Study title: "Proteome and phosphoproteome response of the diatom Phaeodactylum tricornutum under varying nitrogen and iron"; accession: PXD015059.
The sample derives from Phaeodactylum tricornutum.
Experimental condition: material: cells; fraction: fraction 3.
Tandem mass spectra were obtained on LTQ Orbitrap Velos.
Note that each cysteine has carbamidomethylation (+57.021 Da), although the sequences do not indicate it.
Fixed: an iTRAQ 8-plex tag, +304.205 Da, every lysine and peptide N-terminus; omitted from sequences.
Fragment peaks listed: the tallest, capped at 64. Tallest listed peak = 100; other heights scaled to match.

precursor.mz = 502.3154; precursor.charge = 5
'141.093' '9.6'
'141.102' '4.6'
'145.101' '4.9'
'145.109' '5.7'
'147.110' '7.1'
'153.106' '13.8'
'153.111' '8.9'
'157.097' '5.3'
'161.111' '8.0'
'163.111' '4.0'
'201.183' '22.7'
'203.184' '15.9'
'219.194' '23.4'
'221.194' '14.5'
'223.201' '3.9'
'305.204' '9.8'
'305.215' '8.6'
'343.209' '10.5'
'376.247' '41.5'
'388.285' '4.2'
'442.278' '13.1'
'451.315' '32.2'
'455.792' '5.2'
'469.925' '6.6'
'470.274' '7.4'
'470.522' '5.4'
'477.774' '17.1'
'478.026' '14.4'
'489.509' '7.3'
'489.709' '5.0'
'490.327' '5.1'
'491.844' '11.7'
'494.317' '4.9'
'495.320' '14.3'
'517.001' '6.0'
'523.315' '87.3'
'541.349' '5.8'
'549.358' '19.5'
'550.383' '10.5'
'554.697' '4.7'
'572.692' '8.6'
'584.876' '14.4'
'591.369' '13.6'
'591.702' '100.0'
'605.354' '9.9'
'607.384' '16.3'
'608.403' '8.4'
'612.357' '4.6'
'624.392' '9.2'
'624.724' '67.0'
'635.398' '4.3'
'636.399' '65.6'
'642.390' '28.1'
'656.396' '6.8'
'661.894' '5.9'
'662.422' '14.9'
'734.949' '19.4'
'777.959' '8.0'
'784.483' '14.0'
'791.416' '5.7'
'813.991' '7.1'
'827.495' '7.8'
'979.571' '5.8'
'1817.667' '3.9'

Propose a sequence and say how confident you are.
AFLVGKDADKVK - near certain

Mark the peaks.
ion	m/z
y1	451.315
y2	550.383
y3 2+	491.844
y4 2+	549.358
y5 2+	584.876
y6 2+	642.390
y7 3+	572.692
y8 3+	591.702
y9 3+	624.724
y10 3+	662.422
b1	376.247
b2	523.315
b3	636.399
b7-NH3 2+	661.894
a2	495.320
a3	608.403
internal VG	157.097
internal GK	490.327
internal GKD	605.354
whole tag	305.215